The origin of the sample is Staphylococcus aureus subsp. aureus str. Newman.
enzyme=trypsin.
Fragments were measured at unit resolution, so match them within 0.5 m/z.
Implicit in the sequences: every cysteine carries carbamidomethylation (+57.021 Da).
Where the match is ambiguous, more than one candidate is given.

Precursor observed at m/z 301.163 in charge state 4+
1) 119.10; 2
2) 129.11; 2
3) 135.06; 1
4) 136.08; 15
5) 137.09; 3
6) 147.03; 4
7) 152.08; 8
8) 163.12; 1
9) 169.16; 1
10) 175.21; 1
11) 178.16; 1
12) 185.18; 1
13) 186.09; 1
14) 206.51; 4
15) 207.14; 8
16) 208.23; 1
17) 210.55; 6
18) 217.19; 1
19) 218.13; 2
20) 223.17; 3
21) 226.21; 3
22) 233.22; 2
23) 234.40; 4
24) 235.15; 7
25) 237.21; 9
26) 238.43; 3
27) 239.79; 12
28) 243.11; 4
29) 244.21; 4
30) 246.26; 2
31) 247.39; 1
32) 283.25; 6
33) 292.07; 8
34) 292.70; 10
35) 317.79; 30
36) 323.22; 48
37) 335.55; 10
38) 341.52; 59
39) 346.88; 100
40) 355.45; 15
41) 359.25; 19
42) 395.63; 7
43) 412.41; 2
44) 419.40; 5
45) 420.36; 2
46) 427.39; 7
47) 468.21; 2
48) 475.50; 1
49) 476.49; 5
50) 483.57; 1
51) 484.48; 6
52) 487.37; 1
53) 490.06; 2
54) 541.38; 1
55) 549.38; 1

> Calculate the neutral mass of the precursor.
The value is 1200.623 Da, the product of (m/z − 1.00728) and 4.

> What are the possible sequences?
YANK(+8.01)PAEGHAK(+8.01)
Estimated probability: 99%

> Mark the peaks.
{"immonium Y": 136.08, "a2": 207.14, "y2": 226.21, "b2": 235.15, "y7 3+": 239.79, "y9 3+": 323.22, "y10 3+": 346.88, "y7 2+": 359.25, "y8 2+": 427.39, "y9 2+": 484.48}

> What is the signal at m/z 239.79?
At m/z 239.79 the ion is y7 3+, which denotes the last 7 residues (PAEGHAK), charge 3+.

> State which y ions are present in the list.
y2, y7, y8, y9 and y10.

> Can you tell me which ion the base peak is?
The annotation at m/z 346.88 is y10 3+, which stands for the last 10 residues (ANKPAEGHAK), charge 3+.

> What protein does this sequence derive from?
Large ribosomal subunit protein uL3 (rplC, A6QJ92), residues 68 to 78.